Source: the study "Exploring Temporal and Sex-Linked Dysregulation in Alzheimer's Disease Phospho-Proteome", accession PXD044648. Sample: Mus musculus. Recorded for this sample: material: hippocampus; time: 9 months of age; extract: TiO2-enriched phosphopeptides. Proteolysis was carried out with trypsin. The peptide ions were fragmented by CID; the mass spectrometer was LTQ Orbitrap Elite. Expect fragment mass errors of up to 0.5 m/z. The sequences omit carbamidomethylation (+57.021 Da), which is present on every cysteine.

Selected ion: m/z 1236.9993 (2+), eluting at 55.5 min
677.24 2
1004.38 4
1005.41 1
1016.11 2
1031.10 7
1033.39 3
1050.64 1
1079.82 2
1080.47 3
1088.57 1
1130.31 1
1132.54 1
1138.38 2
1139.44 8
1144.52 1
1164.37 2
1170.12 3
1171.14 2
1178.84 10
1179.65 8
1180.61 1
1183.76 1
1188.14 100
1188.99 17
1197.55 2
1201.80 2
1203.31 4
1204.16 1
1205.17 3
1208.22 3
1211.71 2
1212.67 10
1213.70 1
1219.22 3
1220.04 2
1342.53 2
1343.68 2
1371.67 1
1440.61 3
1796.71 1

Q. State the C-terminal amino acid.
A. K (lysine).

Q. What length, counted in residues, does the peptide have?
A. Residue count: 23.

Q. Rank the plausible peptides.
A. AQDGAAMEMQPLKS[+79.9663]EEGGDGDEK (prob. 99%)

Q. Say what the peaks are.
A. 677.24 is y7; 1004.38 is y10-H3PO4; 1016.11 is y18^2+; 1031.10 is y20-H3PO4^2+; 1033.39 is b10; 1079.82 is y20^2+; 1132.54 is y11-H3PO4; 1188.14 is parent-H3PO4^2+; 1201.80 is y22^2+; 1212.67 is y11-H2O; 1213.70 is y11-H2O iso1; 1342.53 is y13-H3PO4; 1343.68 is y13-H3PO4 iso1; 1371.67 is b13; 1796.71 is b16

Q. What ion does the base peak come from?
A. The identity of the m/z 1188.14 peak is parent-H3PO4^2+: the whole peptide after loss of phosphoric acid.

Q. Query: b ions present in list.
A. b10, b13 and b16.

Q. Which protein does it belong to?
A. Plasma membrane calcium-transporting ATPase 1 (Atp2b1, G5E829), residues 325 to 347.

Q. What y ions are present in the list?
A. y7, y18, y20 and y22.